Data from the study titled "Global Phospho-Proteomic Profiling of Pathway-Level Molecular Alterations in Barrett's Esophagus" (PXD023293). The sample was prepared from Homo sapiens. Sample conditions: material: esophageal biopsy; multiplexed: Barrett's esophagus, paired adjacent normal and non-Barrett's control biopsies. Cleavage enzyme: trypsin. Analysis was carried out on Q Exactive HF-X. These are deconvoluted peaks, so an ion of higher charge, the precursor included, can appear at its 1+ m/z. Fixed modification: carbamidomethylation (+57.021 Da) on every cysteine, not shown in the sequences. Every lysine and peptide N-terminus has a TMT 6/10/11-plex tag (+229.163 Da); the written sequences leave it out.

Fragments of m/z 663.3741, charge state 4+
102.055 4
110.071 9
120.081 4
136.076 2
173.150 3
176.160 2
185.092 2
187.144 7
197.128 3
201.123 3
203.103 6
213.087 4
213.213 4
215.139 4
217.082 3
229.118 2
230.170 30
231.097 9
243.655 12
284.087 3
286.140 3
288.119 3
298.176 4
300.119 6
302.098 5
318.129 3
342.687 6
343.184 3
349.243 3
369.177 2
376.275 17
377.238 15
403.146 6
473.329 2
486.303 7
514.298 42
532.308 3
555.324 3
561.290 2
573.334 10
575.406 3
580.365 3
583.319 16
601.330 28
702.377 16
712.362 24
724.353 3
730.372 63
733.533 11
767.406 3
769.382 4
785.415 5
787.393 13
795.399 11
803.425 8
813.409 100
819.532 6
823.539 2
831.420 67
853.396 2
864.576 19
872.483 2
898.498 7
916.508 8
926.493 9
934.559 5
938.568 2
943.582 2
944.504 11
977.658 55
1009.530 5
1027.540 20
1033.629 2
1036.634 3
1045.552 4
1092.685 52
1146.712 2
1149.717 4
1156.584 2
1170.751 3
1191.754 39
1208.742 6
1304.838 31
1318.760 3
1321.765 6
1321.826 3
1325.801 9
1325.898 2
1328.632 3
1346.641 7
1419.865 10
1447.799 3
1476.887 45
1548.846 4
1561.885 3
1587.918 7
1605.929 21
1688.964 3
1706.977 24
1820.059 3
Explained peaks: 102.055 imm. E, 110.071 imm. H, 120.081 imm. F, 187.144 int TL-CO, 197.128 int TL-H2O, 201.123 int DL-CO, 203.103 int ET-CO, 213.087 int ET-H2O, 215.139 int TL, 217.082 int SE, 229.118 int DL, 230.170 tag ion, 231.097 int ET, 284.087 int EGD-H2O, 286.140 int GDL, 288.119 int TEG, 300.119 int SET-H2O, 302.098 int EGD, 318.129 int SET, 349.243 a1, 376.275 y1, 377.238 b1, 403.146 int TEGD, 486.303 a2, 514.298 b2, 573.334 a3, 583.319 b3-H2O, 601.330 b3, 702.377 a4, 712.362 b4-H2O, 730.372 b4, 733.533 y2, 803.425 a5, 813.409 b5-H2O, 831.420 b5, 864.576 y3, 916.508 a6, 926.493 b6-H2O, 944.504 b6, 977.658 y4, 1027.540 b7-H2O, 1045.552 b7, 1092.685 y5, 1156.584 b8-H2O, 1191.754 y6, 1304.838 y7, 1328.632 b10-H2O, 1346.641 b10, 1419.865 y8, 1476.887 y9, 1587.918 y10-H2O, 1605.929 y10, 1688.964 y11-H2O, 1706.977 y11, 1820.059 y12
Proposed sequence: FHSETLTEGDLVDLMKK (almost certain)
Modifications: only the fixed ones; Chemical formula: C110[13C]12H199N24[15N]3O35S; Precursor error: +0.6 ppm; Explained intensity: 83%; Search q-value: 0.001; Protein: Carbonyl reductase [NADPH] 3 (CBR3, O75828); Order not fixed by the main ion series: none